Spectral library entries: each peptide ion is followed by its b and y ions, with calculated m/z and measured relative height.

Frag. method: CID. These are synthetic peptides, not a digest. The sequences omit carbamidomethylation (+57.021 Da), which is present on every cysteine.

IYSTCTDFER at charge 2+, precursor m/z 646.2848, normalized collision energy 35
277.155: 210 "b2"
304.162: 20 "y2"
364.187: 60 "b3"
451.230: 60 "y3"
465.234: 20 "b4"
508.211: 80 "y8^2"
566.257: 60 "y4"
589.743: 120 "y9^2"
625.265: 30 "b5"
667.305: 120 "y5"
827.335: 150 "y6"
841.340: 30 "b7"
928.383: 180 "y7"
988.408: 10 "b8"
1015.415: 1000 "y8"
1117.451: 20 "b9"
1178.478: 40 "y9"

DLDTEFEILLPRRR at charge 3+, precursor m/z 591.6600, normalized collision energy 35
229.118: 83 "b2"
292.691: 21 "y4^2"
344.145: 42 "b3"
349.233: 177 "y5^2"
405.775: 42 "y6^2"
445.193: 42 "b4"
462.317: 52 "y7^2"
526.838: 125 "y8^2"
574.235: 73 "b5"
600.372: 198 "y9^2"
664.893: 177 "y10^2"
715.417: 281 "y11^2"
721.304: 10 "b6"
772.931: 1000 "y12^2"
1076.515: 42 "b9"

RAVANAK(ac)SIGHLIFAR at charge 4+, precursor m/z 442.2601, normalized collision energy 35
197.116: 10 "y3^2"
199.629: 20 "b4^2"
246.156: 10 "y2"
256.651: 20 "b5^2"
292.169: 60 "b6^2"
310.200: 20 "y5^2"
327.214: 50 "b3"
338.535: 50 "y9^3"
377.222: 250 "b7^2"
378.729: 40 "y6^2"
383.216: 20 "b11^3"
393.224: 160 "y3"
395.236: 240 "y10^3"
398.251: 110 "b4"
407.240: 270 "y7^2"
418.915: 510 "y11^3"
420.738: 70 "b8^2"
420.911: 50 "b12^3"
456.930: 60 "y12^3"
458.605: 40 "b13^3"
463.782: 260 "y8^2"
477.280: 20 "b9^2"
480.609: 20 "y13^3"
506.309: 70 "y4"
507.298: 1000 "y9^2"
507.628: 990 "b14^3"
512.294: 240 "b5"
513.632: 80 "y14^3"
574.320: 40 "b11^2"
583.331: 210 "b6"
592.351: 290 "y10^2"
619.393: 40 "y5"
627.870: 150 "y11^2"
630.862: 130 "b12^2"
687.404: 10 "b13^2"
753.437: 10 "b7"

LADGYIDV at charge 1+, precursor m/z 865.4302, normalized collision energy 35
300.155: 30 "b3"
346.197: 30 "y3"
357.177: 20 "b4"
509.261: 30 "y4"
520.240: 640 "b5"
566.282: 30 "y5"
633.324: 1000 "b6"
681.309: 160 "y6"
748.351: 980 "b7"
752.346: 20 "y7"

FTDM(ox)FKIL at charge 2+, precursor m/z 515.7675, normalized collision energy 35
245.186: 333 "y2"
249.123: 283 "b2"
334.196: 33 "y5^2"
364.150: 100 "b3"
373.281: 117 "y3"
391.709: 117 "y6^2"
393.678: 100 "b6^2"
442.233: 100 "y7^2"
450.220: 833 "b7^2"
520.349: 17 "y4"
658.254: 233 "b5"
667.385: 133 "y5"
782.412: 700 "y6"
786.349: 800 "b6"
883.459: 100 "y7"
899.433: 1000 "b7"

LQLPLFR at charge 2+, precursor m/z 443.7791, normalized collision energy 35
175.119: 20 "y1"
242.150: 650 "b2"
322.187: 20 "y2"
323.208: 20 "y5^2"
355.234: 370 "b3"
387.237: 50 "y6^2"
435.271: 220 "y3"
532.324: 780 "y4"
565.371: 20 "b5"
645.408: 1000 "y5"
712.439: 20 "b6"
773.467: 20 "y6"

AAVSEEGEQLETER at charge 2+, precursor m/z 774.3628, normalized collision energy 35
242.150: 60 "b3"
304.162: 80 "y2"
329.182: 40 "b4"
405.209: 850 "y3"
458.225: 110 "b5"
534.252: 740 "y4"
545.754: 110 "y9^2"
587.267: 320 "b6"
610.276: 70 "y10^2"
644.289: 220 "b7"
647.336: 580 "y5"
653.792: 350 "y11^2"
703.326: 440 "y12^2"
738.844: 140 "y13^2"
901.390: 350 "b9"
904.437: 290 "y7"
961.458: 1000 "y8"
1014.474: 580 "b10"
1090.501: 710 "y9"
1143.516: 620 "b11"
1219.544: 240 "y10"
1244.564: 80 "b12"
1306.576: 370 "y11"
1373.607: 100 "b13"

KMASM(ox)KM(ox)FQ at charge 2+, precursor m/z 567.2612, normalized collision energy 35
260.143: 125 "b2"
294.145: 239 "y2"
331.180: 148 "b3"
358.659: 534 "y5^2"
402.175: 34 "y6^2"
418.212: 57 "b4"
420.692: 125 "b7^2"
437.694: 45 "y7^2"
441.180: 170 "y3"
494.227: 670 "b8^2"
503.214: 1000 "y8^2"
693.342: 239 "b6"
716.311: 80 "y5"
803.343: 261 "y6"
840.378: 136 "b7"
874.380: 477 "y7"
987.446: 409 "b8"
1005.420: 466 "y8"

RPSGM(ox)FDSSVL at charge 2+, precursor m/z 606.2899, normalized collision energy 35
231.170: 52 "y2"
254.161: 13 "b2"
404.176: 13 "b7^2"
447.692: 26 "b8^2"
491.208: 117 "b9^2"
520.261: 26 "y5"
540.743: 1000 "b10^2"
545.250: 13 "b5"
692.318: 26 "b6"
807.345: 39 "b7"
894.377: 26 "b8"
958.419: 13 "y9"
981.409: 143 "b9"
1080.478: 78 "b10"

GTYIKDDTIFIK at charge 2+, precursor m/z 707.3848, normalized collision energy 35
260.197: 110 "y2"
322.140: 170 "b3"
407.265: 340 "y3"
435.224: 110 "b4"
490.277: 150 "y8^2"
504.256: 20 "b9^2"
520.349: 60 "y4"
546.819: 200 "y9^2"
563.319: 50 "b5"
577.790: 30 "b10^2"
621.397: 380 "y5"
628.350: 630 "y10^2"
634.332: 50 "b11^2"
678.346: 210 "b6"
736.424: 180 "y6"
793.373: 210 "b7"
851.451: 870 "y7"
894.420: 60 "b8"
979.546: 1000 "y8"
1007.504: 240 "b9"
1092.630: 230 "y9"
1154.573: 310 "b10"
1255.693: 40 "y10"
1267.657: 210 "b11"

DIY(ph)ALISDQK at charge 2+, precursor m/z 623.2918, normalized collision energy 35
229.118: 90 "b2"
275.171: 70 "y2"
295.661: 30 "y5^2"
352.203: 20 "y6^2"
387.721: 40 "y7^2"
390.198: 180 "y3"
472.148: 210 "b3"
477.230: 1000 "y4"
509.236: 150 "y8^2"
543.185: 340 "b4"
590.314: 710 "y5"
656.269: 600 "b5"
703.398: 210 "y6"
769.353: 570 "b6"
774.436: 290 "y7"
856.385: 190 "b7"
971.412: 70 "b8"
1017.465: 540 "y8"
1099.471: 270 "b9"
1130.549: 20 "y9"

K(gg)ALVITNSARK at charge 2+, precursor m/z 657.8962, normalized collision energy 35
303.214: 30 "y2"
314.182: 210 "b2"
374.251: 40 "y3"
395.233: 10 "y7^2"
427.266: 460 "b3"
427.758: 70 "b7^2"
461.283: 80 "y4"
501.309: 60 "y9^2"
526.335: 530 "b4"
536.827: 50 "y10^2"
575.326: 180 "y5"
584.844: 170 "b10^2"
639.419: 420 "b5"
676.374: 620 "y6"
740.466: 70 "b6"
789.458: 1000 "y7"
854.509: 30 "b7"
888.526: 710 "y8"
941.541: 20 "b8"
1001.610: 660 "y9"
1012.579: 20 "b9"
1072.647: 80 "y10"
1168.680: 30 "b10"